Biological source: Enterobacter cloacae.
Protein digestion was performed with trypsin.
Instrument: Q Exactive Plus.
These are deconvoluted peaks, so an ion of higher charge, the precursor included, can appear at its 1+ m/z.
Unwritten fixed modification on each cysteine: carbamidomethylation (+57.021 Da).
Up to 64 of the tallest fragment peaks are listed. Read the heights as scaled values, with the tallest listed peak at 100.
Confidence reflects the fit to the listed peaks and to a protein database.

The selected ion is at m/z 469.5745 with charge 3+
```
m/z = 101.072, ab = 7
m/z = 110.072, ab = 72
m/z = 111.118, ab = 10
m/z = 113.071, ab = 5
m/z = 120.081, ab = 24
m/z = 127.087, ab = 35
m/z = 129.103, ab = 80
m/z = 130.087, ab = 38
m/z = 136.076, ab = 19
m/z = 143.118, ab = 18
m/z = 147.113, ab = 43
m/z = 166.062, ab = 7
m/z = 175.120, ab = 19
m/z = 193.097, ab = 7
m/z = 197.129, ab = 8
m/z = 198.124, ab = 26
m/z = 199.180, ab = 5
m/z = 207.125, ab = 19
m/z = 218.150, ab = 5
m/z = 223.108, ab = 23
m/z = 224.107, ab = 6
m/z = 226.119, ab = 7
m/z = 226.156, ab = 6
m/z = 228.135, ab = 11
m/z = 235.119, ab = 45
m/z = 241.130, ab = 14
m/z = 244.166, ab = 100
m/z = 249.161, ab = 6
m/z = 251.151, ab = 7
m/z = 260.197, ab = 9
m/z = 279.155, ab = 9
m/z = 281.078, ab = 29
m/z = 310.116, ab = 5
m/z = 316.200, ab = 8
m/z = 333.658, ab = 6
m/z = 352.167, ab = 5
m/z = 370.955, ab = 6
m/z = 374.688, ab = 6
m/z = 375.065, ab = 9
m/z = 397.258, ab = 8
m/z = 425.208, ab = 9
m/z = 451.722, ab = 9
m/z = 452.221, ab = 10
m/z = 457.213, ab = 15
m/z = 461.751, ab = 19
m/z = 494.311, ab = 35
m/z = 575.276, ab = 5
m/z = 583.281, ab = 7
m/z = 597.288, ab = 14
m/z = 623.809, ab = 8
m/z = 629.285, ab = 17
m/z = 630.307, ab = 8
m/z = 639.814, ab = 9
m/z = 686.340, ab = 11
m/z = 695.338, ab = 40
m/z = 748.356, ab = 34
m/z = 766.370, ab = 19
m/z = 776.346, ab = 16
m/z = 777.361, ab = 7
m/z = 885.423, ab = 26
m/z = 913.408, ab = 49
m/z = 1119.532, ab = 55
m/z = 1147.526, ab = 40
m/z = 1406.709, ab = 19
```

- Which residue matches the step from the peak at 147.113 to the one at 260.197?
  Observed 113.084, residue mass 113.084, matched to leucine or isoleucine (L/I).

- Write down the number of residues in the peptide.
  Number of residues: 11.

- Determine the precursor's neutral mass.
  Take the m/z, subtract 1.00728, multiply what remains by 3, and you get 1405.702 Da.

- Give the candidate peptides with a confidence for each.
  TRPCNFHPHLK, 99%

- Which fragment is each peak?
  - 147.113: y1
- 260.197: y2
- 397.258: y3
- 494.311: y4
- 629.285: b5
- 776.346: b6
- 913.408: b7
- 457.213: b7^2
- 1147.526: b9
- 129.103: y1-H2O
- 130.087: y1-NH3
- 241.130: b2-NH3
- 748.356: a6
- 885.423: a7
- 1119.532: a9
- 1406.709: parent
- 110.072: imm. H
- 120.081: imm. F

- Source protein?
  Molybdenum cofactor biosynthesis protein B (moaB, A0A330G742), residues 159 to 169.